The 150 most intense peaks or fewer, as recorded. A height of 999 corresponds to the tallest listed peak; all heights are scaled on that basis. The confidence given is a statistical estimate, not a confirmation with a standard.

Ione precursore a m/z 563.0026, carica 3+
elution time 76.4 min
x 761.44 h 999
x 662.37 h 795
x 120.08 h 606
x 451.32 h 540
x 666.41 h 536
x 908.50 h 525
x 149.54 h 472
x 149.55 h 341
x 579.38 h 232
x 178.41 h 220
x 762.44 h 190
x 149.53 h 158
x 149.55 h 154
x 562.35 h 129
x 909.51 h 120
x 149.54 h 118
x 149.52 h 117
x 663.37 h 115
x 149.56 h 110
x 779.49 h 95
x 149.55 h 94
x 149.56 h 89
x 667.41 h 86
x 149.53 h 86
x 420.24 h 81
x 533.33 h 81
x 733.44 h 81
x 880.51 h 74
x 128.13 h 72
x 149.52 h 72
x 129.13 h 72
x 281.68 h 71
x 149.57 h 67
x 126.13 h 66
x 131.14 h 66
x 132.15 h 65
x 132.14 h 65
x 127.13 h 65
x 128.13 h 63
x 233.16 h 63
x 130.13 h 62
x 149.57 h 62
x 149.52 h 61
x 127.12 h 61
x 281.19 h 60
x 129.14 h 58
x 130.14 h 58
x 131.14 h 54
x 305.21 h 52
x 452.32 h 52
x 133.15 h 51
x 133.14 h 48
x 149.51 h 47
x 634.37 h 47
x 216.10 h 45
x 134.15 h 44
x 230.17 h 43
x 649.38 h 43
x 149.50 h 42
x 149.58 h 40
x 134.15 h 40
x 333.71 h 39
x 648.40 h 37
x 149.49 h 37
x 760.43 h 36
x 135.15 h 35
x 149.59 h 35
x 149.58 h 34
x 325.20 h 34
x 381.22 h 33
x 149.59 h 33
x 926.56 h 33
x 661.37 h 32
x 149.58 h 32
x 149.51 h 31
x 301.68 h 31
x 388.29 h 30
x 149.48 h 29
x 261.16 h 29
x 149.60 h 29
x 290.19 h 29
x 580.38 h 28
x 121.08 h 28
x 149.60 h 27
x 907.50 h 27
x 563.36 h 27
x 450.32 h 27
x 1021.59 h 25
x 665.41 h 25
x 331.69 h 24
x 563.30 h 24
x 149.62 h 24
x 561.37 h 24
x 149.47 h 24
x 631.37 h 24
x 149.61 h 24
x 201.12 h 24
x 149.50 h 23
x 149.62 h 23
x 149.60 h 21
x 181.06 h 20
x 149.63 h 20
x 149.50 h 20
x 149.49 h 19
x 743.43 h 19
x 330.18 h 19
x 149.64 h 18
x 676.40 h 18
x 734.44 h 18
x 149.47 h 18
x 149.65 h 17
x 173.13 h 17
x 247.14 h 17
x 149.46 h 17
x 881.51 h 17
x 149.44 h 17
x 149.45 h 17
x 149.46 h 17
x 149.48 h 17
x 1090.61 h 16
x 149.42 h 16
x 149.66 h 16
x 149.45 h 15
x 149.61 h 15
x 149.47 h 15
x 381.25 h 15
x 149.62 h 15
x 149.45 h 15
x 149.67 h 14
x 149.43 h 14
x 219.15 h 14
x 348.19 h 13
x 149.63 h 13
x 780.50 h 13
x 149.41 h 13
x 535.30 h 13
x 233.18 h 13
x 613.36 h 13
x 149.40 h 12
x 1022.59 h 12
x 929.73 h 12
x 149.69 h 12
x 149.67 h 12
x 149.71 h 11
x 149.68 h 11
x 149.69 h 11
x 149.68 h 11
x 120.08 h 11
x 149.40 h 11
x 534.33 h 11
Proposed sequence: [TMTpro]-DLEVFLSQK[TMTpro]
Confidence in the match: 99%
Theoretical neutral mass: 1685.9849 Da; Mass error: +0.6 ppm; Explained intensity: 64%; Cleavages seen: 8 of 8; Source protein: GRIP and coiled-coil domain-containing protein 2 (GCC2, Q8IWJ2); Taxon: Homo sapiens; Observed mass: 1685.986 Da; Residues the ladder does not order: none
Assignments: imm F at 120.08 | imm F 13C at 121.08 | reporter at 126.13 | reporter at 127.12 | reporter at 127.13 | reporter at 128.13 | reporter at 128.13 | reporter at 129.13 | reporter at 129.14 | reporter at 130.13 | reporter at 130.14 | reporter at 131.14 | reporter at 131.14 | reporter at 132.14 | reporter at 132.15 | reporter at 133.14 | reporter at 133.15 | reporter at 134.15 | reporter at 134.15 | reporter at 135.15 | int. LS-CO at 173.13 | int. LS at 201.12 | int. SQ at 216.10 | int. VF-CO at 219.15 | int. FL-CO at 233.16 | int. VF at 247.14 | int. FL at 261.16 | y(2)-NH3++ at 281.68 | y(2)++ at 290.19 | tag ion at 305.21 | y(3)-NH3++ at 325.20 | int. FLS-H2O at 330.18 | y(3)++ at 333.71 | int. FLS at 348.19 | y(4)-H2O++ at 381.25 | b(1) at 420.24 | y(1) at 451.32 | y(1) 13C at 452.32 | b(2) at 533.33 | b(2) 13C at 534.33 | y(2)-H2O at 561.37 | y(2) at 579.38 | y(2) 13C at 580.38 | y(3)-H2O at 648.40 | y(3)-NH3 at 649.38 | b(3) at 662.37 | b(3) 13C at 663.37 | y(3) at 666.41 | y(3) 13C at 667.41 | a(4) at 733.44 | a(4) 13C at 734.44 | b(4)-H2O at 743.43 | b(4) at 761.44 | b(4) 13C at 762.44 | y(4) at 779.49 | y(4) 13C at 780.50 | a(5) at 880.51 | a(5) 13C at 881.51 | b(5) at 908.50 | b(5) 13C at 909.51 | y(5) at 926.56 | b(6) at 1021.59 | b(6) 13C at 1022.59 | b(7)-H2O at 1090.61

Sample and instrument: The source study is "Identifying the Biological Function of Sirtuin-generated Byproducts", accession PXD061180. The origin of the sample is Homo sapiens. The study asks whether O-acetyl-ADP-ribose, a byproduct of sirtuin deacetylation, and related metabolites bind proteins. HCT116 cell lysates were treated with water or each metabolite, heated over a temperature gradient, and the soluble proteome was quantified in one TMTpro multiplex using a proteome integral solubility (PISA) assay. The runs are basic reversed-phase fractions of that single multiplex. Digest: trypsin. Tandem mass spectra were obtained on Orbitrap Fusion Lumos by means of HCD fragmentation.